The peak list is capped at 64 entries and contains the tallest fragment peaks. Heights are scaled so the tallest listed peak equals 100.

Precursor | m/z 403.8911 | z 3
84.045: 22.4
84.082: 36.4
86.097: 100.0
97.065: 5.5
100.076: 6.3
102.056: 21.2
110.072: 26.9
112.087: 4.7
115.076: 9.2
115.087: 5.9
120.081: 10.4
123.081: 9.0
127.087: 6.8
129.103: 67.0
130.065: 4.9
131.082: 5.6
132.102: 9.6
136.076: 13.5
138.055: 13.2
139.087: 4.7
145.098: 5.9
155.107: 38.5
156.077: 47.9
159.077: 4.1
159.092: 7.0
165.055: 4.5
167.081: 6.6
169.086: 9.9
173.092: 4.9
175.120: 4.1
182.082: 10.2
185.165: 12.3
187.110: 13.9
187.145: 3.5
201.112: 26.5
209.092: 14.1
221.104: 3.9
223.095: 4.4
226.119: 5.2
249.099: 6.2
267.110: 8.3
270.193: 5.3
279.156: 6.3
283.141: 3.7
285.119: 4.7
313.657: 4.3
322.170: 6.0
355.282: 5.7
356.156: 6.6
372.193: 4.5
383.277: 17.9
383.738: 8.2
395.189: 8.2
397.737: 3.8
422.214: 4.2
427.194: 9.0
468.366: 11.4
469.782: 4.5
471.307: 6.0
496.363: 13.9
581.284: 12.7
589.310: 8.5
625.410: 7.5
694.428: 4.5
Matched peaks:
ion	m/z
y1 +H	156.08
y2 +E	285.12
y3 +A	356.16
y4 +A	427.19
b2 +RI	270.19
b3 +L	383.28
b4 +L	496.36
b5 +E	625.41
y2-18	267.11
b2-17^2+	127.09
b6-18	694.43
a3	355.28
a4	468.37
Imm-E-18	84.05
Imm-L/I	86.10
Imm-E	102.06
Imm-H	110.07
Imm-R-17	112.09
Leading candidate: RILLESAAAEH [0.99]
Formula: C52H88N16O17; Theoretical neutral mass: 1208.6513 Da; Mass error: +0.1 ppm; Bonds covered: 8 of 10; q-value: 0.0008; Protein match: ATP synthase gamma chain (atpG, A0A0K2G6Y5); Taxon: Nitrospira moscoviensis

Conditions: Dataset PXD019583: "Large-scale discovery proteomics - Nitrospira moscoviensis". The specimen is from Nitrospira moscoviensis. Recorded for this sample: strain: M-1; genome: NZ_CP011801.1; material: cells; medium: NOB mineral salts medium with nitrite; setting: membrane bioreactor, steady state; extract: membrane protein fraction (DDM solubilised). Protease used: chymotrypsin. MS/MS acquired on Q Exactive.